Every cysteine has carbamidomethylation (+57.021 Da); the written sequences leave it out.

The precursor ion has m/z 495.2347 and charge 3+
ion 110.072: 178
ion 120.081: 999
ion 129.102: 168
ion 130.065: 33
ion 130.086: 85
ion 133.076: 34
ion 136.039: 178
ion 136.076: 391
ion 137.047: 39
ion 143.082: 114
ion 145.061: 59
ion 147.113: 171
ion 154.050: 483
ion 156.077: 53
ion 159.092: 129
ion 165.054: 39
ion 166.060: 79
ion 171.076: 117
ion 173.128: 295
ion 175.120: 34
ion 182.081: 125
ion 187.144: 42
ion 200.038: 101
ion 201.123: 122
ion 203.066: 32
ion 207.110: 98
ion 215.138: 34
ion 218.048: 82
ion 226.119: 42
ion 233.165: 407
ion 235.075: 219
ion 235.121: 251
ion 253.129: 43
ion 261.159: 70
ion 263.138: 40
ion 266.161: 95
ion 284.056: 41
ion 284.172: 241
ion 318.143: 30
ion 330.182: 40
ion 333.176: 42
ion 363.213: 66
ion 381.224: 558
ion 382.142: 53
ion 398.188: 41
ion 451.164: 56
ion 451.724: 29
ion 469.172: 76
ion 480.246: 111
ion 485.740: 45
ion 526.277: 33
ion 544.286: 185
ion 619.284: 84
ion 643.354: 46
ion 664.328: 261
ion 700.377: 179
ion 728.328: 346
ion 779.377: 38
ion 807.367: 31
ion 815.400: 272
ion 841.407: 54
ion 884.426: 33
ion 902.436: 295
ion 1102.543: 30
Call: SM(ox)FSLSN(deam)GVYPHK, probability 99%
Modifications: oxidation on M2 and deamidation on N7
Theoretical neutral mass: 1482.6813 Da
Share of listed intensity explained: 58%
Backbone bonds with an ion: 11 of 12
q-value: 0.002
Source protein: Large ribosomal subunit protein eL6 (rpl6, Q567N5)
Position in protein: 250-262
Organism: Danio rerio
Precursor neutral mass: 1482.682 Da
Peak assignments: 120.081 is immonium F | 381.224 is y3+ | 136.076 is immonium Y | 173.128 is SL-CO internal | 902.436 is y8+ | 815.400 is y7+ | 284.172 is y2+ | 235.075 is b2+ | 544.286 is y4+ | 700.377 is y6+ | 110.072 is immonium H | 147.113 is y1+ | 129.102 is y1-H2O+ | 201.123 is SL internal | 171.076 is b2-CH4SO+ | 266.161 is y2-H2O+ | 130.086 is y1-NH3+ | 469.172 is b4+ | 363.213 is y3-H2O+ | 451.164 is b4-H2O+ | 382.142 is b3+ | 643.354 is y5+ | 263.138 is VY internal | 884.426 is y8-H2O+ | 526.277 is y4-H2O+ | 203.066 is SN(deam) internal | 1102.543 is y10+ | 318.143 is b3-CH4SO+ | 451.724 is y8++

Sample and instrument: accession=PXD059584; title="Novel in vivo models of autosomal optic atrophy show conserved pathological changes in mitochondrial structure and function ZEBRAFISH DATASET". Sample species: Danio rerio. Conditions of this sample: material: larval heads. The enzyme used for digestion was trypsin. The instrument was Q Exactive. Multiply charged fragments may be listed at their singly charged m/z, since the data were charge-deconvoluted.